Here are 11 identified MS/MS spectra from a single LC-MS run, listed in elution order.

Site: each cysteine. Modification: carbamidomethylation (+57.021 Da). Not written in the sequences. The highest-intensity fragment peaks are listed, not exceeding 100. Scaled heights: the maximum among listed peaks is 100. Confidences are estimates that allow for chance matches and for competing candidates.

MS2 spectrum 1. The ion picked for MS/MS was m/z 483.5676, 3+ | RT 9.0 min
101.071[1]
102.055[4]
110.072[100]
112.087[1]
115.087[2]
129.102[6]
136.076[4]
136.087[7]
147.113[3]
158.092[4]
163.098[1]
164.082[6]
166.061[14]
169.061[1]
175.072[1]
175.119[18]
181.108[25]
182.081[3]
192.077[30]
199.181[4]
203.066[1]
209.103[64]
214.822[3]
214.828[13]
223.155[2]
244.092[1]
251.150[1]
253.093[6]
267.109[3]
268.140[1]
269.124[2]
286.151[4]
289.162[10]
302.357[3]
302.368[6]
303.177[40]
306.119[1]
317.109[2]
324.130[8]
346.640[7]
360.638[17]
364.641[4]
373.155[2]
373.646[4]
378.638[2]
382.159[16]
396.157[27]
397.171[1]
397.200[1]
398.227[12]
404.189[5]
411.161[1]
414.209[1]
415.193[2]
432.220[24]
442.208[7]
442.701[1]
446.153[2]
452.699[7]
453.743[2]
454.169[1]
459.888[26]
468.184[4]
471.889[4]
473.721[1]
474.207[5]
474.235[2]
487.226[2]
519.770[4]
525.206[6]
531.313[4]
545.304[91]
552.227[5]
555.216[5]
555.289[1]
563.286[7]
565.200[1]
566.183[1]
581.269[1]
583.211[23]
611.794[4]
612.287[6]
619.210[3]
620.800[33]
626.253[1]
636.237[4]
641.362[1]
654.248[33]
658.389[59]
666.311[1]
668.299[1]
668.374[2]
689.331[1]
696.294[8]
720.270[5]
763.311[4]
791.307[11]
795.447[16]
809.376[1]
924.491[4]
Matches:
- AHDSNEHIIEQR, probability 99%
Theoretical neutral mass: 1447.6804 Da; Explained intensity: 72%; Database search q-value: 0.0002; Order not shown by the fragments: none
Peak assignments: 110.072 imm(H), 545.304 y4, 209.103 b2, 658.389 y5, 303.177 y2, 654.248 b6, 620.800 y10(2+), 396.157 b7(2+), 459.888 y11(3+), 181.108 a2, 432.220 y3, 175.119 y1, 795.447 y6, 398.227 y6(2+), 791.307 b7, 324.130 b3, 563.286 y9(2+), 452.699 b8(2+), 253.093 HD internal, 612.287 y10-NH3(2+), 525.206 b5, 102.055 imm(E), 611.794 y10-H2O(2+), 519.770 y8(2+), 158.092 y1-NH3, 286.151 y2-NH3, 924.491 y7, 636.237 b6-H2O, 763.311 a7, 468.184 SNEH internal, 267.109 EH internal, 446.153 DSNE internal, 223.155 HI-CO internal, 317.109 DSN internal, 453.743 y7-H2O(2+), 415.193 y3-NH3, 112.087 imm(R-NH3), 641.362 y5-NH3, 411.161 b4, 244.092 NE internal, 414.209 y3-H2O, 101.071 imm(Q), 203.066 DS internal, 175.072 DS-CO internal, 251.150 HI internal, 626.253 a6, 689.331 y11(2+), 306.119 b3-H2O, 454.169 HDSN internal

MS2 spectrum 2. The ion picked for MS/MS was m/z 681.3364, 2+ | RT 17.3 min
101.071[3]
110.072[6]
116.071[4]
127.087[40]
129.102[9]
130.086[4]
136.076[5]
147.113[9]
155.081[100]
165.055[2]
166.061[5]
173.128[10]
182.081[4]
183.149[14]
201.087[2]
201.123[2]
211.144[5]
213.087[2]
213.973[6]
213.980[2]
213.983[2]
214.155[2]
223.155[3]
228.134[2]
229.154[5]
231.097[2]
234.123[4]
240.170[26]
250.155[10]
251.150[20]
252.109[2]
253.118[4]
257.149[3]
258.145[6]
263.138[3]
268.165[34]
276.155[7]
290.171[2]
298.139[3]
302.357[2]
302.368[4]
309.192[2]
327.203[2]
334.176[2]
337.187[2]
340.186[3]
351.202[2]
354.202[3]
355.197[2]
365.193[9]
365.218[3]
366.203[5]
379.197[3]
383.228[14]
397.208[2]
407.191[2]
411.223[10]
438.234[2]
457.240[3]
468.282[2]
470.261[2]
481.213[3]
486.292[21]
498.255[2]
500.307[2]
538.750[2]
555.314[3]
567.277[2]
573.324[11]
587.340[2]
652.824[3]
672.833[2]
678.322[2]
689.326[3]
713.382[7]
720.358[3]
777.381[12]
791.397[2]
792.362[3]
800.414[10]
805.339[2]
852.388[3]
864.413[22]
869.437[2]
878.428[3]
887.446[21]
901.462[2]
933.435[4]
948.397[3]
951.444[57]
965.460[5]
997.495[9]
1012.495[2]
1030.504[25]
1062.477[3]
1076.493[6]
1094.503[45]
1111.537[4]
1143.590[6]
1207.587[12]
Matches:
- GPIE[Methyl]SSGM[Oxidation]SPIEK, probability 90%
Theoretical neutral mass: 1360.6544 Da; Explained intensity: 75%; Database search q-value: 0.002; Taxon: Legionella pneumophila; Order not shown by the fragments: P10-I11
Peak assignments: 155.081 b2, 951.444 y9, 1094.503 y10, 127.087 a2, 268.165 b3, 240.170 a3, 1030.504 y10-CH4SO, 864.413 y8, 486.292 y4, 887.446 y9-CH4SO, 183.149 PI-CO internal, 383.228 a4, 777.381 y7, 1207.587 y11, 573.324 y5, 411.223 b4, 250.155 b3-H2O, 800.414 y8-CH4SO, 147.113 y1, 129.102 y1-H2O, 276.155 y2, 713.382 y7-CH4SO, 1143.590 y11-CH4SO, 258.145 y2-H2O, 1076.493 y10-H2O, 211.144 PI internal, 229.154 IE[Methyl]-CO internal, 933.435 y9-H2O, 130.086 y1-NH3, 354.202 PIE[Methyl] internal, 340.186 PIE internal, 555.314 y5-H2O, 720.358 y6, 652.824 y12(2+), 257.149 IE[Methyl] internal, 470.261 a5, 498.255 b5, 567.277 b6-H2O, 538.750 y10-H2O(2+), 468.282 y4-H2O, 213.087 E[Methyl]S-H2O internal, 231.097 E[Methyl]S internal

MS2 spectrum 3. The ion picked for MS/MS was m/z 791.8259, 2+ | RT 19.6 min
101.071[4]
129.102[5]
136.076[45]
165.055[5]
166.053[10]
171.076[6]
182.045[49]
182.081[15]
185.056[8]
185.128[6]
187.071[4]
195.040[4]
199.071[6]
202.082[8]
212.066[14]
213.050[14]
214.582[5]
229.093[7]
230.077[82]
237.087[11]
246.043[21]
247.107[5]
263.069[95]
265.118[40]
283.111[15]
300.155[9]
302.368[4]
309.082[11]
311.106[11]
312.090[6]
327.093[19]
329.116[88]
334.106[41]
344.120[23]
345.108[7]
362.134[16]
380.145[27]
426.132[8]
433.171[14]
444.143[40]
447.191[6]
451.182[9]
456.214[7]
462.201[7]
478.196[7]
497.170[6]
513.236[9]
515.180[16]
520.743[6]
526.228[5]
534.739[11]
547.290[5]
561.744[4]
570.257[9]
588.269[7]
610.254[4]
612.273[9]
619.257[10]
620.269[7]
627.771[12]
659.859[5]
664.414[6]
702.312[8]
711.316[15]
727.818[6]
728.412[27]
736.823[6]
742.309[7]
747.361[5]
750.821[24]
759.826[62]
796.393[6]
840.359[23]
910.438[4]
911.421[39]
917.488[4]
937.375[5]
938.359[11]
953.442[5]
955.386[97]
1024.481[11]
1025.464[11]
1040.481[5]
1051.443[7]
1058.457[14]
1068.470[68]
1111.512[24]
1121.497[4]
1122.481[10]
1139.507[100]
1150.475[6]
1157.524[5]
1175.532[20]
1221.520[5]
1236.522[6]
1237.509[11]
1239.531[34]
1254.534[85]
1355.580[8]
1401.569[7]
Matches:
- DNNPNREDLADM[Oxidation]Y, probability 99%
Theoretical neutral mass: 1581.6366 Da; Explained intensity: 74%; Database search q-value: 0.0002; Order not shown by the fragments: D1-N2, P4-R6
Peak assignments: 1139.507 b10, 955.386 b8, 263.069 DM[Oxidation] internal, 329.116 y2, 1254.534 b11, 230.077 b2, 1068.470 b9, 759.826 precursor-CH4SO(2+), 136.076 imm(Y), 334.106 ADM[Oxidation] internal, 265.118 y2-CH4SO, 444.143 y3, 1239.531 y10, 380.145 y3-CH4SO, 1111.512 a10, 344.120 b3, 840.359 b7, 1175.532 y10-CH4SO, 327.093 b3-NH3, 515.180 y4, 711.316 b6, 182.081 y1, 212.066 b2-H2O, 213.050 b2-NH3, 627.771 b11(2+), 1237.509 b11-NH3, 311.106 y2-H2O, 534.739 b9(2+), 938.359 b8-NH3, 1122.481 b10-NH3, 619.257 b11-NH3(2+), 300.155 DLA internal, 612.273 PNRED internal, 570.257 b10(2+), 451.182 y4-CH4SO, 426.132 y3-H2O, 202.082 a2, 620.269 y10(2+), 229.093 NN internal, 478.196 b8(2+), 1051.443 b9-NH3, 1401.569 b12, 588.269 y10-CH4SO(2+), 497.170 y4-H2O, 447.191 LADM[Oxidation] internal, 1236.522 b11-H2O, 185.128 LA internal, 937.375 b8-H2O, 526.228 b9-NH3(2+), 1221.520 y10-H2O, 1040.481 a9, 1121.497 b10-H2O, 610.254 y5-H2O, 187.071 AD internal, 561.744 b10-NH3(2+)

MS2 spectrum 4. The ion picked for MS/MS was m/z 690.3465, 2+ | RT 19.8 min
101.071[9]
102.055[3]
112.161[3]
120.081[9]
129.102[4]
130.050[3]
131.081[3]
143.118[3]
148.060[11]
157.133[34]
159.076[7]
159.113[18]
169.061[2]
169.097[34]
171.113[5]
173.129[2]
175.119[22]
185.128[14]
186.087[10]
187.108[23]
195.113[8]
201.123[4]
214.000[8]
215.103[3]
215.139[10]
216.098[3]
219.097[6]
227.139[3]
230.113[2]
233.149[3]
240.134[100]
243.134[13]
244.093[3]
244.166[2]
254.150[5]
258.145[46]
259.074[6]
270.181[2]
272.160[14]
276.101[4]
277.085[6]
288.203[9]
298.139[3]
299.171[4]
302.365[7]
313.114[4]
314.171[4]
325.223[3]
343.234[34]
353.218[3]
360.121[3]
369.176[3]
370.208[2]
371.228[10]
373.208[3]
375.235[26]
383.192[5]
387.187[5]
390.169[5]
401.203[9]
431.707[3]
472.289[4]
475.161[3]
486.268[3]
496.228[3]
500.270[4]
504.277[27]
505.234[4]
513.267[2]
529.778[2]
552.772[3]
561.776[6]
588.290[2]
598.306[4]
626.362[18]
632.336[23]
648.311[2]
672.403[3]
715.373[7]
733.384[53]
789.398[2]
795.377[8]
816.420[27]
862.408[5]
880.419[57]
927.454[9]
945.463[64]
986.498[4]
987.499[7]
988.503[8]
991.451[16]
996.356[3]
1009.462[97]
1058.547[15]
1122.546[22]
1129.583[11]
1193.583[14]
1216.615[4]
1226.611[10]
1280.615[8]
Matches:
- VSAIEM[Oxidation]TQQ[Deamidated]SLR, probability 98%
Theoretical neutral mass: 1378.6762 Da; Explained intensity: 81%; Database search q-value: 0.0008; Order not shown by the fragments: none
Peak assignments: 240.134 b3-H2O, 1009.462 y8, 945.463 y8-CH4SO, 880.419 y7, 733.384 y6, 258.145 b3, 169.097 b2-H2O, 157.133 AI-CO internal, 343.234 a4, 816.420 y7-CH4SO, 504.277 y4, 375.235 y3, 632.336 y5, 187.108 b2, 1122.546 y9, 175.119 y1, 159.113 a2, 991.451 y8-H2O, 1058.547 y9-CH4SO, 185.128 AI internal, 1193.583 y10, 272.160 SAI internal, 243.134 IE internal, 1129.583 y10-CH4SO, 215.139 IE-CO internal, 371.228 b4, 401.203 SAIE internal, 101.071 imm(Q), 288.203 y2, 1280.615 y11, 159.076 SA internal, 715.373 y6-H2O, 277.085 EM[Oxidation] internal, 561.776 y9(2+), 259.074 EM[Oxidation]-H2O internal, 862.408 y7-H2O, 254.150 SAI-H2O internal, 390.169 IEM[Oxidation] internal, 1216.615 y11-CH4SO, 201.123 SL internal, 505.234 y8(2+), 314.171 AIE internal, 500.270 b5, 496.228 y8-H2O(2+), 102.055 imm(E), 552.772 y9-H2O(2+), 131.081 SA-CO internal, 431.707 y7-H2O(2+), 353.218 b4-H2O, 486.268 y4-H2O, 173.129 SL-CO internal, 588.290 y10-H2O(2+), 529.778 y9-CH4SO(2+), 230.113 TQ internal

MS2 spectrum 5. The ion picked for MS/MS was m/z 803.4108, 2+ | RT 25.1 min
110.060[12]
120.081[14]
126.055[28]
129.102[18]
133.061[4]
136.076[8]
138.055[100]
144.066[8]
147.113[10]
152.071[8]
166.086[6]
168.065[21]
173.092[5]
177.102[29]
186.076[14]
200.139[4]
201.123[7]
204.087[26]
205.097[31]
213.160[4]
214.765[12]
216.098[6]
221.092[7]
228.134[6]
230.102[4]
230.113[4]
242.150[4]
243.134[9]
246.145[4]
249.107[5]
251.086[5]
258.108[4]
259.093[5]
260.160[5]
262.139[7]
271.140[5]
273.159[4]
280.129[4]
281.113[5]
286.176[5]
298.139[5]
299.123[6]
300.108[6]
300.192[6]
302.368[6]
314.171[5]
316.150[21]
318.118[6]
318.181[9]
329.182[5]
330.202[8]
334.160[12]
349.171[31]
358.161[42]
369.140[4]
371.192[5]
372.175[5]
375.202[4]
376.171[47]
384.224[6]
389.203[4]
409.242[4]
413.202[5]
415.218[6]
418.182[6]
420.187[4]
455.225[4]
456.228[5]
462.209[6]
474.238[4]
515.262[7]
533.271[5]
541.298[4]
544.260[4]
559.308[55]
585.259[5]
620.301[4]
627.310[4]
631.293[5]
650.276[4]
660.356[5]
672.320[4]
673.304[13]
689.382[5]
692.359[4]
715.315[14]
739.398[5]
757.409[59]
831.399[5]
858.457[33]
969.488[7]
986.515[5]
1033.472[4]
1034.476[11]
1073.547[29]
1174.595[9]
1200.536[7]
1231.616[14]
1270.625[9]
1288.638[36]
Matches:
- GFIGGTSQTPTPISDK, probability 99%
Theoretical neutral mass: 1604.8046 Da; Explained intensity: 44%; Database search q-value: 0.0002; Taxon: Legionella pneumophila; Order not shown by the fragments: G1-F2, P12-I13
Peak assignments: 757.409 y7, 559.308 y5, 1288.638 y13, 858.457 y8, 349.171 y3, 205.097 b2, 1073.547 y10, 177.102 a2, 316.150 ISD internal, 129.102 y1-H2O, 120.081 imm(F), 1231.616 y12, 147.113 y1, 318.181 b3, 1174.595 y11, 1270.625 y13-H2O, 262.139 y2, 515.262 b6-H2O, 969.488 y9-NH3, 228.134 IGG internal, 216.098 GGT internal, 298.139 ISD-H2O internal, 739.398 y7-H2O, 660.356 y6, 413.202 PISD internal, 986.515 y9, 533.271 b6, 329.182 IGGT internal, 831.399 b9-H2O, 409.242 PTPI internal, 375.202 b4, 541.298 y5-H2O, 620.301 b7, 692.359 y14-H2O(2+)

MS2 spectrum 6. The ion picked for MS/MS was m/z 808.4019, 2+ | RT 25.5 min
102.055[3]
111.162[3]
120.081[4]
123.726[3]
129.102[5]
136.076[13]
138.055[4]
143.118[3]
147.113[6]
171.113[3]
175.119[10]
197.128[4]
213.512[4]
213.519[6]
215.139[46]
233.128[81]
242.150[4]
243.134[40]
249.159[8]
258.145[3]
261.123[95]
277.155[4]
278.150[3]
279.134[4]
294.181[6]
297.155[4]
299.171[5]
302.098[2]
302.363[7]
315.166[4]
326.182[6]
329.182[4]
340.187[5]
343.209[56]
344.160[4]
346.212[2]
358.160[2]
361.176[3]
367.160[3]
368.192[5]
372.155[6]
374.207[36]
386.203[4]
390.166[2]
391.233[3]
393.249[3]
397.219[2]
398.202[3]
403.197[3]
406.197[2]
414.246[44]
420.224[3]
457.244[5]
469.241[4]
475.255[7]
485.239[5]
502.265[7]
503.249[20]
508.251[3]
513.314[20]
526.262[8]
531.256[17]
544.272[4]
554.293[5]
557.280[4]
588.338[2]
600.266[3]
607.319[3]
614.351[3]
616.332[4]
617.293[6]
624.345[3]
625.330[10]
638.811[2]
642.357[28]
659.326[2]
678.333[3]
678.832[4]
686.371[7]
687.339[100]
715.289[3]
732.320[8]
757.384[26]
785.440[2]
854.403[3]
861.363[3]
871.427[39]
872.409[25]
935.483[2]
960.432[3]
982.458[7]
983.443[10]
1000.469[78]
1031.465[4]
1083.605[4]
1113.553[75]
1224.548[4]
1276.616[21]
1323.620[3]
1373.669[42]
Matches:
- IEPYLQ[Deamidated]NDEVAPAR, probability 90%
- IEPYLQN[Deamidated]DEVAPAR, probability 10%
Theoretical neutral mass: 1614.7890 Da; Explained intensity: 80%; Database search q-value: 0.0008; Order not shown by the fragments: I1-E2, P12-A13
Peak assignments (first sequence): 687.339 y12(2+), 261.123 PY internal, 233.128 PY-CO internal, 1000.469 y9, 1113.553 y10, 343.209 y3, 215.139 a2, 414.246 y4, 1373.669 y12, 243.134 b2, 871.427 y8, 374.207 PYL internal, 642.357 y6, 757.384 y7, 1276.616 y11, 503.249 b4, 513.314 y5, 136.076 imm(Y), 175.119 y1, 625.330 y6-NH3, 983.443 y9-NH3, 732.320 PYLQ[Deamidated]ND internal, 249.159 YL-CO internal, 982.458 y9-H2O, 475.255 a4, 372.155 EPY-H2O internal, 326.182 y3-NH3, 617.293 PYLQ[Deamidated]N internal, 485.239 b4-H2O, 340.187 b3, 557.280 y10(2+), 277.155 YL internal, 678.832 y12-H2O(2+) iso1, 616.332 b5, 143.118 VA-CO internal, 171.113 VA internal, 678.333 y12-H2O(2+), 102.055 imm(E), 624.345 y6-H2O, 854.403 y8-NH3, 638.811 y11(2+), 588.338 a5, 406.197 YLQ[Deamidated] internal, 390.166 EPY internal, 397.219 y4-NH3

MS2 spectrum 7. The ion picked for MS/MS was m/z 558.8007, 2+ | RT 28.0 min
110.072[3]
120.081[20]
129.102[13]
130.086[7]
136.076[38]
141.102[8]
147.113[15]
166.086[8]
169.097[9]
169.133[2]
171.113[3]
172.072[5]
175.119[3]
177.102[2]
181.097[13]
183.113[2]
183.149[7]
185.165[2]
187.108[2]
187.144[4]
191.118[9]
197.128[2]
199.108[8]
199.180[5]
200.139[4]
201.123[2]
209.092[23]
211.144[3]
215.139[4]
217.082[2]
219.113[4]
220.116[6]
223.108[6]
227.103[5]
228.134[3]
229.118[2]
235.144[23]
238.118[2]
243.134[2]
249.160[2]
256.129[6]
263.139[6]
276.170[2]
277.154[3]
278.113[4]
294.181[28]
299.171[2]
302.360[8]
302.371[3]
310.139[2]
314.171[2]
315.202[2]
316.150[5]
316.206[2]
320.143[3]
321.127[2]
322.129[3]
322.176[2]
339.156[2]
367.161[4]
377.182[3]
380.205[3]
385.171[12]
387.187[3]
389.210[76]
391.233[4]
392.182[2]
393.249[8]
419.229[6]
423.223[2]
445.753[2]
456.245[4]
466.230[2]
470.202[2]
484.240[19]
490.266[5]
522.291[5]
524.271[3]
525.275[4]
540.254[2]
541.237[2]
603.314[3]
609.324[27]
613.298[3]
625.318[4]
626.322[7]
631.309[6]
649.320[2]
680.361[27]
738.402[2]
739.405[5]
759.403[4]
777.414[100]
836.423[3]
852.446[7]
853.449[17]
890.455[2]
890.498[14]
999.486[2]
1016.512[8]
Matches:
- EPLPASEVFK, probability 99%
Theoretical neutral mass: 1115.5863 Da; Explained intensity: 62%; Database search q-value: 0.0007; Order not shown by the fragments: E1-P2
Peak assignments: 777.414 y7, 389.210 y7(2+), 294.181 y2, 609.324 y5, 680.361 y6, 209.092 b2-H2O, 120.081 imm(F), 484.240 PASEV internal, 147.113 y1, 890.498 y8, 129.102 y1-H2O, 385.171 PASE internal, 169.097 PA internal, 393.249 y3, 141.102 PA-CO internal, 199.108 a2, 183.149 PL-CO internal, 130.086 y1-NH3, 631.309 PASEVF internal, 419.229 b4-H2O, 256.129 PAS internal, 316.150 SEV internal, 227.103 b2, 522.291 y4, 490.266 b5-H2O, 759.403 y7-H2O, 380.205 y7-H2O(2+), 211.144 PL internal, 277.154 y2-NH3, 387.187 ASEV internal, 217.082 SE internal, 322.176 b3-H2O, 229.118 EV internal, 276.170 y2-H2O, 238.118 PAS-H2O internal, 445.753 y8(2+), 201.123 EV-CO internal

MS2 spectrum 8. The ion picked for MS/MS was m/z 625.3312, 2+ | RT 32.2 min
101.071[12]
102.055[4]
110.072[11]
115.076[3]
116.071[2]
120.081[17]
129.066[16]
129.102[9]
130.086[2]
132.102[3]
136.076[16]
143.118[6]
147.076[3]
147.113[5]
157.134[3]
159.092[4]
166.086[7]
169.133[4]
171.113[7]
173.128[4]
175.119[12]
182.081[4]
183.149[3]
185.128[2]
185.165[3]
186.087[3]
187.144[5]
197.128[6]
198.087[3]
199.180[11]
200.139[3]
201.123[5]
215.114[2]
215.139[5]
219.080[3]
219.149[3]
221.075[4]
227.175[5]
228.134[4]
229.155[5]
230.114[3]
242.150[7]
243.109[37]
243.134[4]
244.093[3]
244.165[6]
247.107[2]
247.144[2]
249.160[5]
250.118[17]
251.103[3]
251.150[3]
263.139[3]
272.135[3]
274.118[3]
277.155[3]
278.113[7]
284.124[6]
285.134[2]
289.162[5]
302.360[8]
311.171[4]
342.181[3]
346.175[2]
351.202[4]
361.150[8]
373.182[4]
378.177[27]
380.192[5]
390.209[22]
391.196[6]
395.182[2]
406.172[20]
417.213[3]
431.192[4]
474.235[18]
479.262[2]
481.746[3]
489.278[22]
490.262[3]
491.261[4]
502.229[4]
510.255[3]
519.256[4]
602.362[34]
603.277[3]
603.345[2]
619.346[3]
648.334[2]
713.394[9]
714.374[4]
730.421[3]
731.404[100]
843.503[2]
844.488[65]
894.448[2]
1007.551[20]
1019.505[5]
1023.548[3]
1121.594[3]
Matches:
- GANYIQ[Deamidated]LVTNR, probability 99%
Theoretical neutral mass: 1248.6463 Da; Explained intensity: 63%; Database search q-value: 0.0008; Order not shown by the fragments: G1-A2
Peak assignments: 731.404 y6, 844.488 y7, 243.109 b3, 602.362 y5, 378.177 a4, 489.278 y4, 390.209 y3, 406.172 b4, 1007.551 y8, 250.118 NY-CO internal, 136.076 imm(Y), 129.066 b2, 101.071 a2, 175.119 y1, 713.394 y6-H2O, 278.113 NY internal, 391.196 NYI internal, 249.160 YI-CO internal, 289.162 y2, 215.139 IQ[Deamidated]-CO internal, 201.123 VT internal, 243.134 IQ[Deamidated] internal, 373.182 y3-NH3, 502.229 b5-NH3, 491.261 a5, 519.256 b5, 173.128 VT-CO internal, 714.374 y6-NH3, 186.087 AN internal, 1121.594 y9, 272.135 y2-NH3, 277.155 YI internal, 215.114 a3

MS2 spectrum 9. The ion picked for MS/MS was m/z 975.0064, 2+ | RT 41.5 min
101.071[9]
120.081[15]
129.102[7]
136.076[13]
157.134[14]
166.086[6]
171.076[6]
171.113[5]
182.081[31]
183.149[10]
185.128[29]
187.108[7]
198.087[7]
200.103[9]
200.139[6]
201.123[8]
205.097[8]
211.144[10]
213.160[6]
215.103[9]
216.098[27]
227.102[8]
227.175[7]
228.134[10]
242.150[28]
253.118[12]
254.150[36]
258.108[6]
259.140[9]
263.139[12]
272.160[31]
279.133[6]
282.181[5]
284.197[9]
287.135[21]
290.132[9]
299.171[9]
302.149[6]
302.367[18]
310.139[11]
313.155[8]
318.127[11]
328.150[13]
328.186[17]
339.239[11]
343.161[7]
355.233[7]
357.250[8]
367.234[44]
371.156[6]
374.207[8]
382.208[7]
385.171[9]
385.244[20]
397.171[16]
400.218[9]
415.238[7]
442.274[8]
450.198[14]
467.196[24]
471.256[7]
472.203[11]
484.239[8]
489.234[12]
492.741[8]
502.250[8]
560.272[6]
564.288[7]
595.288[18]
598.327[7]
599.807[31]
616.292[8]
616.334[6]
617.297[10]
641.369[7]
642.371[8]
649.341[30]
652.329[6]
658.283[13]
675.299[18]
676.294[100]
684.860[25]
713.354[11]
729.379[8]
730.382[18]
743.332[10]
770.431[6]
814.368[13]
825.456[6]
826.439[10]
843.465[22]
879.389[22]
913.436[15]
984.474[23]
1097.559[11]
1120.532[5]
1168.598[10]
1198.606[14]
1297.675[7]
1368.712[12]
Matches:
- AISLPSSASGGAQAVALASGAY, probability 90%
Theoretical neutral mass: 1947.9902 Da; Explained intensity: 33%; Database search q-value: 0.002; Order not shown by the fragments: A1-I2, P5-A14, L17-A18
Peak assignments: 367.234 b4-H2O, 254.150 b3-H2O, 182.081 y1, 272.160 b3, 185.128 b2, 242.150 AVA internal, 216.098 ASG internal, 287.135 ASGA internal, 385.244 b4, 397.171 y4, 157.134 a2, 1198.606 b14, 450.198 y5-H2O, 136.076 imm(Y), 1368.712 b16, 253.118 y2, 310.139 y3, 299.171 QAV internal, 284.197 VAL internal, 101.071 imm(Q), 357.250 a4, 343.161 PSSA internal, 355.233 AVAL internal, 1297.675 b15, 198.087 ASG-H2O internal, 652.329 y7

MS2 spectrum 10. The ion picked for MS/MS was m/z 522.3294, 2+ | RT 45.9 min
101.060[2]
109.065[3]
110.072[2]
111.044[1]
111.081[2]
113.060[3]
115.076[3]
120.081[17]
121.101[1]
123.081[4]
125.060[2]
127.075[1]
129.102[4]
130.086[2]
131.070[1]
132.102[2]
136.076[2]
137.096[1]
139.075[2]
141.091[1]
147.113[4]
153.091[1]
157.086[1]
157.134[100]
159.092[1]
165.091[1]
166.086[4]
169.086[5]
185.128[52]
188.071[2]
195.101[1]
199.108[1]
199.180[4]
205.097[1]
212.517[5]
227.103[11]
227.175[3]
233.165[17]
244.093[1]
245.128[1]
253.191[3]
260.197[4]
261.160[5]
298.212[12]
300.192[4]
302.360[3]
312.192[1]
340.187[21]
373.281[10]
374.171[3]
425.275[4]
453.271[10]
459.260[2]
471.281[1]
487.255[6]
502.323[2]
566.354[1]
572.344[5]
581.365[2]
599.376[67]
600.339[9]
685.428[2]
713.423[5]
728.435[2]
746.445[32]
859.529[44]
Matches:
- AILFPELLK, probability 99%
Theoretical neutral mass: 1042.6427 Da; Explained intensity: 82%; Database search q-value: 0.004; Order not shown by the fragments: A1-I2
Peak assignments: 157.134 a2, 599.376 y5, 185.128 b2, 859.529 y7, 746.445 y6, 340.187 PEL internal, 233.165 LF-CO internal, 120.081 imm(F), 298.212 b3, 227.103 PE internal, 453.271 PELL internal, 373.281 y3, 487.255 LFPE internal, 261.160 LF internal, 199.180 IL-CO internal, 260.197 y2, 147.113 y1, 300.192 y5(2+), 129.102 y1-H2O, 227.175 IL internal, 374.171 FPE internal, 502.323 y4, 581.365 y5-H2O, 728.435 y6-H2O, 130.086 y1-NH3, 199.108 PE-CO internal, 245.128 FP internal

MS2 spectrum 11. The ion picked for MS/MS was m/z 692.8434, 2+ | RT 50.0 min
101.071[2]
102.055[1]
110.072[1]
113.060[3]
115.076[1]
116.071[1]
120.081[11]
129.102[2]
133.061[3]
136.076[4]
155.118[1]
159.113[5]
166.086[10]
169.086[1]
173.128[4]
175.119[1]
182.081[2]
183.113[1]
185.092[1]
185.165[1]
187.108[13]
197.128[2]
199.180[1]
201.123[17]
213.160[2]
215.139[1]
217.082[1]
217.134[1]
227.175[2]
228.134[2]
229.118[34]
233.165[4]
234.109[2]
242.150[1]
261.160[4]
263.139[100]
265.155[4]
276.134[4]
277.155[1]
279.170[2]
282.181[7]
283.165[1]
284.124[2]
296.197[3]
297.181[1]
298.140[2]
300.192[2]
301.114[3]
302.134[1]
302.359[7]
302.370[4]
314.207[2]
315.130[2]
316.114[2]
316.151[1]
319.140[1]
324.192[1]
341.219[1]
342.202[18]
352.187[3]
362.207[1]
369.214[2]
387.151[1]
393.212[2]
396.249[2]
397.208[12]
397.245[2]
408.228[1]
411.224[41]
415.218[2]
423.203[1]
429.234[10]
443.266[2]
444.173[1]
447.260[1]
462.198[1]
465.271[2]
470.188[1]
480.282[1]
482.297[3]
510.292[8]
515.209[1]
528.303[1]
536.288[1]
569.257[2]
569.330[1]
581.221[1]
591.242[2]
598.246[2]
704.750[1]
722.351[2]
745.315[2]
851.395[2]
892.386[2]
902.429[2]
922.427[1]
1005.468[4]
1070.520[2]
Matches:
- LFFQGEEATVPF, probability 99%
Theoretical neutral mass: 1383.6711 Da; Explained intensity: 35%; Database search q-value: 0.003; Taxon: Legionella pneumophila; Order not shown by the fragments: L1-F2, G5-E6
Peak assignments: 263.139 y2, 120.081 imm(F), 166.086 y1, 261.160 b2, 1005.468 b9-H2O, 233.165 a2, 722.351 b6, 369.214 ATVP internal, 851.395 b7, 315.130 QGE internal, 101.071 imm(Q), 316.114 GEE internal, 284.124 EAT-H2O internal, 102.055 imm(E), 536.288 b4, 444.173 QGEE internal, 302.134 EAT internal, 362.207 y3, 922.427 b8, 408.228 b3, 462.198 FQGE internal, 423.203 FFQ internal, 387.151 GEEA internal

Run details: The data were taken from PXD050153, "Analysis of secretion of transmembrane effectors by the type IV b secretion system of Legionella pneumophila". Sample organism: Legionella pneumophila. The enzyme used for digestion was trypsin. The mass spectrometer used was Q Exactive, with HCD as the fragmentation method.